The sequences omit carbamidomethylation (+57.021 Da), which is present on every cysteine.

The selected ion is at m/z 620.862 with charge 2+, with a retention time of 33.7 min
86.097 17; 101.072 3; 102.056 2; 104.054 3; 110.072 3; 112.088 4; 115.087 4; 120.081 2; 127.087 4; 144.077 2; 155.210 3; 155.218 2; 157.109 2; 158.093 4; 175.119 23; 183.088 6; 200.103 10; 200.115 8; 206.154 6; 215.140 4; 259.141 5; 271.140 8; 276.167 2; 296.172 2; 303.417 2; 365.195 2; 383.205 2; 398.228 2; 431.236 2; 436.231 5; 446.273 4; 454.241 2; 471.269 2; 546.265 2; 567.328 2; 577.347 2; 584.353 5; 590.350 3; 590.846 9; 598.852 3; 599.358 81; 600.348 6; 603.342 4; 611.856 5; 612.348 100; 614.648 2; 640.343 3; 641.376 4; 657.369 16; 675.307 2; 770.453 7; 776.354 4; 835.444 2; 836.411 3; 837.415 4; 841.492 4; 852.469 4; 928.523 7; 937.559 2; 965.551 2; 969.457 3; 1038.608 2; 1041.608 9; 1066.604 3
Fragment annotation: y1+ +R 175.119; y2+ +T 276.167; y4+ +GL 446.273; y6+ +PG 600.348; y7+ +G 657.369; y8+ +L 770.453; y9+ +A 841.492; y10+ +S 928.523; y11+ +L 1041.608; b1+ +(carb)-R 200.115; b4+ +LSA 471.269; b5+ +L 584.353; b6+ +G 641.376; b8++ +PG 398.228; b9+ +G 852.469; b10+ +L 965.551; b11+ +T 1066.604; y1-H2O+ 157.109; y1-NH3+ 158.093; y2-NH3+ 259.141; y7-NH3+ 640.343; b2-NH3+ 296.172; b3-NH3+ 383.205; b4-NH3+ 454.241; b5-NH3+ 567.328; b9-NH3+ 835.444; a10+ 937.559; a11+ 1038.608; parent-H2O++ 611.856; parent-NH3++ 612.348; int(LT) 215.140; imm(L/I) 86.097; imm(R-NH3) 112.088
Top hit: (carb)-RLSALGPGGLTR [90%]
Molecular formula: C52H93N19O16
Calculated mass: 1239.7048 Da
Explained intensity: 58%

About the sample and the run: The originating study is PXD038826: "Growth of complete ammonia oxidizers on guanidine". Source organism: Candidatus Nitrospira inopinata. Protein cleavage by trypsin. Spectra were recorded on Q Exactive HF using HCD fragmentation.